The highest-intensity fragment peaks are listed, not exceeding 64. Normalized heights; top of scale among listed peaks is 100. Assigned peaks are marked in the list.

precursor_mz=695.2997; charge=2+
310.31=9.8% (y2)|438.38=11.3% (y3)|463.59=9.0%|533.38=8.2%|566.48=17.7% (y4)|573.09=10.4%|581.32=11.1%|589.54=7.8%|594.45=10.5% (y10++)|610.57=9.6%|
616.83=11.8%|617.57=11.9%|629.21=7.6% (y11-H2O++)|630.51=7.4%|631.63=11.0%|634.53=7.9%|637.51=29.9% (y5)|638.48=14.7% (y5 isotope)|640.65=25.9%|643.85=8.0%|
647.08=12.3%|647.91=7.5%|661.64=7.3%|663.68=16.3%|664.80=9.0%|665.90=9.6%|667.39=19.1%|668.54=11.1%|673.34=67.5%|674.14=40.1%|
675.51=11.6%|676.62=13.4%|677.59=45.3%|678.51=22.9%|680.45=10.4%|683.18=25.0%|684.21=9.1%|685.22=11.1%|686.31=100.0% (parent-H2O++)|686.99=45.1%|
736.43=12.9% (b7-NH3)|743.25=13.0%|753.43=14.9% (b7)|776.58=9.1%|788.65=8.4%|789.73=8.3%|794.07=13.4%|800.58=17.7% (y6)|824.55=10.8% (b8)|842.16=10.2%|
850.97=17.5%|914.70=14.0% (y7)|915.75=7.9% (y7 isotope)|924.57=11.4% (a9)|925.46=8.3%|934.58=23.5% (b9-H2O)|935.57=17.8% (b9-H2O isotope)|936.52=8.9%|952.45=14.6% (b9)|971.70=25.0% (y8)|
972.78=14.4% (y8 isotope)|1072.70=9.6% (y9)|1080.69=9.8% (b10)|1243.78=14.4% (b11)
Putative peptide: DSDTGNYAQQYK, probability 0.99
Modifications: none | Molecular formula: C58H84N16O24 | Precursor mass error: +0.3 ppm | Share of listed intensity explained: 40% | Cleavages seen: 10 of 11 | From protein: PI31 proteasome regulator N-terminal domain-containing protein (SELMODRAFT_411372, D8RHF4) | Position in protein: 121-132 | Stretches of unproven order: D1-S2

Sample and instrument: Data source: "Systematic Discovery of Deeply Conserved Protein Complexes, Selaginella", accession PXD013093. The sample was taken from Selaginella moellendorffii. Experimental condition: run type: fraction series; material: green tissue; extract: native protein extract, size exclusion chromatography; fraction: SEC fraction 26. The digestion used trypsin. The mass spectrometer was Orbitrap Fusion Lumos. Fragments were measured at unit resolution, so match them within 0.5 m/z.